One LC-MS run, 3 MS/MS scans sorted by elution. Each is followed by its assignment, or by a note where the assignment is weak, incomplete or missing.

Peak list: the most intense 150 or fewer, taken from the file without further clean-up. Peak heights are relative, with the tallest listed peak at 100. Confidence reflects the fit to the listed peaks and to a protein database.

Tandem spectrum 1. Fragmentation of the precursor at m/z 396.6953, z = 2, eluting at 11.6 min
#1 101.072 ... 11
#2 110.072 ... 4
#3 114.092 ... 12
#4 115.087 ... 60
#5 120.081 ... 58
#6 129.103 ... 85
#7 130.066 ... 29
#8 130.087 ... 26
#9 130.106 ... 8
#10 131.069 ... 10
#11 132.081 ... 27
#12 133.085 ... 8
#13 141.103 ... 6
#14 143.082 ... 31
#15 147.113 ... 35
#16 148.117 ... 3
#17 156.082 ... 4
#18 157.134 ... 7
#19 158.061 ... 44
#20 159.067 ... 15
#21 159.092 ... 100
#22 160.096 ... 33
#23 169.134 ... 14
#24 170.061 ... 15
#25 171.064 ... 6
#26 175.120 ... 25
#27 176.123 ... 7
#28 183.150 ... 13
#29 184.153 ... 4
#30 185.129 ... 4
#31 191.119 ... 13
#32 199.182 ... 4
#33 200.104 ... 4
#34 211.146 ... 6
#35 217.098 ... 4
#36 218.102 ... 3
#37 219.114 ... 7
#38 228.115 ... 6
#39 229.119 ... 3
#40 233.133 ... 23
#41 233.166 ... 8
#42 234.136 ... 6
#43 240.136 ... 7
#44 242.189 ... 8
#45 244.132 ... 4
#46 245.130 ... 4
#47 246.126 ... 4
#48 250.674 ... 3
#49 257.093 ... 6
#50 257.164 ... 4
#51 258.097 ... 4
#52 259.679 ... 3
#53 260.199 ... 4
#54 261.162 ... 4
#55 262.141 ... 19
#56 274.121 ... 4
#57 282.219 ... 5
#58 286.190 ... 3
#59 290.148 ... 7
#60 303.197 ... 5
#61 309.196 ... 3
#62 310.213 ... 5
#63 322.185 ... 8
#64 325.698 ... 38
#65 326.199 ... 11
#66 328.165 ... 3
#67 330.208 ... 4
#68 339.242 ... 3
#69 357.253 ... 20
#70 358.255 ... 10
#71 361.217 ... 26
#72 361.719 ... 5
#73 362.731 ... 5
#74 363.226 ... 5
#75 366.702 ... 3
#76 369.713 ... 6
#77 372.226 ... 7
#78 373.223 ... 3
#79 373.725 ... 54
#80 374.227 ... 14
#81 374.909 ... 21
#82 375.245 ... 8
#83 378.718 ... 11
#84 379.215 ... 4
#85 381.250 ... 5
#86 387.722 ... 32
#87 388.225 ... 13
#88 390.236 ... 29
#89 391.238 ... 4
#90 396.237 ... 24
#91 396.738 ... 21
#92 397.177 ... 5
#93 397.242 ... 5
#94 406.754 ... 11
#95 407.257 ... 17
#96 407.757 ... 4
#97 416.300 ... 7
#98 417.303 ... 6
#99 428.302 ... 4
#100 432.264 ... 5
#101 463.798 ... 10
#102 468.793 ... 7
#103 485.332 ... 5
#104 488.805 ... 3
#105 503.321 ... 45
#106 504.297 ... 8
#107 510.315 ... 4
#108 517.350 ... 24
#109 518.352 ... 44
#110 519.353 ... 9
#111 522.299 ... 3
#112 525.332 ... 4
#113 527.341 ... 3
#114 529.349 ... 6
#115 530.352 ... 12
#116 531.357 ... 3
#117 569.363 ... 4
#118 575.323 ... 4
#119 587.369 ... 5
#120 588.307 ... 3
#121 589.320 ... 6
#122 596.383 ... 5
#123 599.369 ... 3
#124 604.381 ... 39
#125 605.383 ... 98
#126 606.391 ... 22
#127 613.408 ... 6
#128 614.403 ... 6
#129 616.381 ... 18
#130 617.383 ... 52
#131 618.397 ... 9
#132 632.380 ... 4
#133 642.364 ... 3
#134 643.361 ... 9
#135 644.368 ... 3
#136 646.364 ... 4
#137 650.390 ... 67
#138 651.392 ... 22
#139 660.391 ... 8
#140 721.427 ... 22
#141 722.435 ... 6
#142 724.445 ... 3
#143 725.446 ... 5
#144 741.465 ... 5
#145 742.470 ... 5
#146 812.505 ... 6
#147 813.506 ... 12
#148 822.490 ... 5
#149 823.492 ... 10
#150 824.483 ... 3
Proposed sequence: no confident match

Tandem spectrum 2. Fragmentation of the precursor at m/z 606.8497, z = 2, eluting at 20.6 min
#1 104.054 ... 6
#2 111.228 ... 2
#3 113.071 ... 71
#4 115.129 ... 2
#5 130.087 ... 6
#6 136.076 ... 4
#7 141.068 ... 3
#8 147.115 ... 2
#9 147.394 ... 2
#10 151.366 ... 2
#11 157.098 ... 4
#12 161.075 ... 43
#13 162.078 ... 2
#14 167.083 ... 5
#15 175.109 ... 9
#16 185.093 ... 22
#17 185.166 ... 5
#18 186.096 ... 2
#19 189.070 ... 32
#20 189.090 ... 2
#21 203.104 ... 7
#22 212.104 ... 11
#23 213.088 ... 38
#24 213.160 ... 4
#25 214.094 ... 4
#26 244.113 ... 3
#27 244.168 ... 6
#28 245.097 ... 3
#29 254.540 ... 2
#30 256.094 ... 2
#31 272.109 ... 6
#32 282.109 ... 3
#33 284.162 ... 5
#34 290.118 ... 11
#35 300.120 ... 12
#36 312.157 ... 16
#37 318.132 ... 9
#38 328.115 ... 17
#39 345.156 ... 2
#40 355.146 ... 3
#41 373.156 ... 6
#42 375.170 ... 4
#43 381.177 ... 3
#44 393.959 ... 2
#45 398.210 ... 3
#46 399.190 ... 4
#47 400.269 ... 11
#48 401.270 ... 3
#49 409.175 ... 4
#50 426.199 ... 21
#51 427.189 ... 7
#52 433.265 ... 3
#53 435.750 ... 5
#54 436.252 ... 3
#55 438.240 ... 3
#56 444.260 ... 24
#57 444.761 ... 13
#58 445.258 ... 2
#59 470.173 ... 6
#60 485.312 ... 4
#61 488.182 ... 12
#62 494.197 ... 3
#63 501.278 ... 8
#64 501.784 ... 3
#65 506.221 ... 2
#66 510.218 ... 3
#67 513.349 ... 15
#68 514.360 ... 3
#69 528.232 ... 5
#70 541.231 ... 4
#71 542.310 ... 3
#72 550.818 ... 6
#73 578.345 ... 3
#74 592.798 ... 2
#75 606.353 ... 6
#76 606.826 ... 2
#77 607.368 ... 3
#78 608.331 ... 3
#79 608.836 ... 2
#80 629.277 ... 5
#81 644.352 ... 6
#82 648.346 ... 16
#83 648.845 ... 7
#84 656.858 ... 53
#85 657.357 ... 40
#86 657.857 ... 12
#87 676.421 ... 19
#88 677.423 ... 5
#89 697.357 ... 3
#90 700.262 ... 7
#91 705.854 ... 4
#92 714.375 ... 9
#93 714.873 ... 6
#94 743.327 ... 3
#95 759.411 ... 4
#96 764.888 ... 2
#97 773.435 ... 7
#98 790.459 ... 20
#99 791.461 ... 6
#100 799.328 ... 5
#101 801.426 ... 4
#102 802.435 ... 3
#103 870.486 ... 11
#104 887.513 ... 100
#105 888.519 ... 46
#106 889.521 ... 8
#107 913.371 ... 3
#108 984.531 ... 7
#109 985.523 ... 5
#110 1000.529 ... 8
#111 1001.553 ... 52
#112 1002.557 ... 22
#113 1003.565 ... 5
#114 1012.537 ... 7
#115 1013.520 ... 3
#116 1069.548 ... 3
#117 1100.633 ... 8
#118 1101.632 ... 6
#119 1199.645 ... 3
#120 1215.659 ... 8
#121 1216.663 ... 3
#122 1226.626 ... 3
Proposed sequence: not identified
Some peaks fit a peptide that may have been co-isolated: GMTTDPDVNPNYIRPK/3 at m/z 606.64, with b2 189.070, y2 244.168, b3 290.118, y3 400.269, y4 513.349, y6 790.459, y7 887.513, y8 1001.553

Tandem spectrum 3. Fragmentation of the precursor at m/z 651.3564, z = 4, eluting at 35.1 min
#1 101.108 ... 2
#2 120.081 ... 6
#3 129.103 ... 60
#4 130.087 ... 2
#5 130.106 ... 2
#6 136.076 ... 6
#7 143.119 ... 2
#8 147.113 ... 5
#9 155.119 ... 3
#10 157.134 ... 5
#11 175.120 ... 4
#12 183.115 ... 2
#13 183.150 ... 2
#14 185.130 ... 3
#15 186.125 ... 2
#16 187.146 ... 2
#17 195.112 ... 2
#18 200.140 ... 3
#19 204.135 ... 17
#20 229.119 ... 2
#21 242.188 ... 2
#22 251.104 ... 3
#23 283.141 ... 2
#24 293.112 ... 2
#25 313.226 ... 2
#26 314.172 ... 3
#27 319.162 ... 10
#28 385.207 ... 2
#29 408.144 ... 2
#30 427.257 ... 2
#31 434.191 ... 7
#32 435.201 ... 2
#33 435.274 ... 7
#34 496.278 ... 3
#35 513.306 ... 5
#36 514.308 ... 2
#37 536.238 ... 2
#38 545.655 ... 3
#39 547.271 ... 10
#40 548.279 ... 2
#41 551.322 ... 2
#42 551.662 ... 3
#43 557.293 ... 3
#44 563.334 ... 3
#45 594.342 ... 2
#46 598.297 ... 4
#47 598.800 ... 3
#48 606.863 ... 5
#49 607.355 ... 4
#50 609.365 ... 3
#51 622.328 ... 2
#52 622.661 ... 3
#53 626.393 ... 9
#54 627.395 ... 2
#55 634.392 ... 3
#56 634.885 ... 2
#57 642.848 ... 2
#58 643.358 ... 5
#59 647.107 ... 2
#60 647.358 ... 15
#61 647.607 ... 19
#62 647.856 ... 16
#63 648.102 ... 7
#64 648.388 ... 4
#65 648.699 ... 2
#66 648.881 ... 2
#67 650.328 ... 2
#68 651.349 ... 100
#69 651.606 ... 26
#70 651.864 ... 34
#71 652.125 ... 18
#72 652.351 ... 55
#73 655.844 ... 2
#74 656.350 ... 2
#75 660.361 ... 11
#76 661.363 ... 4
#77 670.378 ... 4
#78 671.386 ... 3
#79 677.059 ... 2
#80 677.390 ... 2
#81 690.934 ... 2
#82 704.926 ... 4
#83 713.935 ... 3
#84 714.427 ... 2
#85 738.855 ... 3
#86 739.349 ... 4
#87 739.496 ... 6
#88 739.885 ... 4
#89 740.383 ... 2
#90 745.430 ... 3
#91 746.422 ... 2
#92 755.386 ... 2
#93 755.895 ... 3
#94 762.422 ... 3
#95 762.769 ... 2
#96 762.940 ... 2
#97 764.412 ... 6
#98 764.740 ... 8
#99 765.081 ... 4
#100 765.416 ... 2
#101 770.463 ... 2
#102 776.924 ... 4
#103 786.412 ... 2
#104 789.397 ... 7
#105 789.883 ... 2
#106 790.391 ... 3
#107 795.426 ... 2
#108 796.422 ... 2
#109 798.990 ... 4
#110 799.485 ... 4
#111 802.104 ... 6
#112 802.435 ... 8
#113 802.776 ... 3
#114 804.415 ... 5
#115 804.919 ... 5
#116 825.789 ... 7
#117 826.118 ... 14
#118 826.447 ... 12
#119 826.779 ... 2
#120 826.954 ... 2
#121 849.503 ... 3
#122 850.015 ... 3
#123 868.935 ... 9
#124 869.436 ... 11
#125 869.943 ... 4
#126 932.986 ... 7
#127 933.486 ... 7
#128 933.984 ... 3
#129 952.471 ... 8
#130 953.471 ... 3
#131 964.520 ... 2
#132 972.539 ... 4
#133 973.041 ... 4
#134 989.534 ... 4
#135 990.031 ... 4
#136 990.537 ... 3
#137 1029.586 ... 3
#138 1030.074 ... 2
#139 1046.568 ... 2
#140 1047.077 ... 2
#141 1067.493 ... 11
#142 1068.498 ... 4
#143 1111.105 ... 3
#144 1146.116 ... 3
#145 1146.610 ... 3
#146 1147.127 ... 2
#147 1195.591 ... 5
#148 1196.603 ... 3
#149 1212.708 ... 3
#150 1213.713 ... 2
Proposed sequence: not identified

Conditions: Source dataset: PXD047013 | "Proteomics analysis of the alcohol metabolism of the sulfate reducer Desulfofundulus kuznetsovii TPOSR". Species of origin: Desulfofundulus sp. TPOSR. Sample details: strain: TPOSR (DSM 110707); genome: GCF_011393055.1; material: cells; treatment: lactate (20 mM) as electron donor; time: mid-exponential phase. Peptides were produced with trypsin as the protease. Note that the data were acquired on Orbitrap Exploris 480 with HCD fragmentation.